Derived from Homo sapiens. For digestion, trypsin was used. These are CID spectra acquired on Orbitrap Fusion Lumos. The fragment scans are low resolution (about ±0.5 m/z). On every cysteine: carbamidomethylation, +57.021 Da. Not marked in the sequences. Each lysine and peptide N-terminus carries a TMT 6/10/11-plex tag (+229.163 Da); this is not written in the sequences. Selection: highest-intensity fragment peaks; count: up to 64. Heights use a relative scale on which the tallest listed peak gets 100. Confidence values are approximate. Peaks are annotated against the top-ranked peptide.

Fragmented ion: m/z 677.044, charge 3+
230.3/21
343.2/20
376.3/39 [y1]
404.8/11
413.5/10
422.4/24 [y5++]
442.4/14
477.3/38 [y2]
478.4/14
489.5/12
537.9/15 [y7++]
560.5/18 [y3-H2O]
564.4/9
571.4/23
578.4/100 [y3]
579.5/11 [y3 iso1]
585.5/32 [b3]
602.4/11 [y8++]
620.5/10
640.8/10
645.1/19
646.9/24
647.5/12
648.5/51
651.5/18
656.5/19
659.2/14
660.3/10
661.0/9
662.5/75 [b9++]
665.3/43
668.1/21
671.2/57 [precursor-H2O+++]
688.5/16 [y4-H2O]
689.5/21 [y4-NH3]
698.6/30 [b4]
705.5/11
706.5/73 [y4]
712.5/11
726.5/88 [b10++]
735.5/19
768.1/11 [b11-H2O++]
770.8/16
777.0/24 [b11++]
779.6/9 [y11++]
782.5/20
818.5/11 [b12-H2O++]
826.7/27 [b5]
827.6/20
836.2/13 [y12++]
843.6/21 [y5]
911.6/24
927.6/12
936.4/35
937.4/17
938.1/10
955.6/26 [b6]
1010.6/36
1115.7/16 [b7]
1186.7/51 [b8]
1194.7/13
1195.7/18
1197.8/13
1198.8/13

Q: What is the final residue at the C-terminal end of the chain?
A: Lysine [K].

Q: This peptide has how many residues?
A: It has 13 residues.

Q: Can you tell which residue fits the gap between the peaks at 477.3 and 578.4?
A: Observed difference: 101.1. Matching residue: threonine (T). Residue mass: 101.0.

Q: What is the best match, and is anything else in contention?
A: ELLLQECAHQTTK 99%

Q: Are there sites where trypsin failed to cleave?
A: No.

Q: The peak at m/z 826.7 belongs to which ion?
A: The peak at m/z 826.7 is the ion b5, which here means the first 5 residues (ELLLQ), charge 1+.

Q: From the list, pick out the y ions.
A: y1, y2, y3, y4, y5, y7, y8, y11 and y12.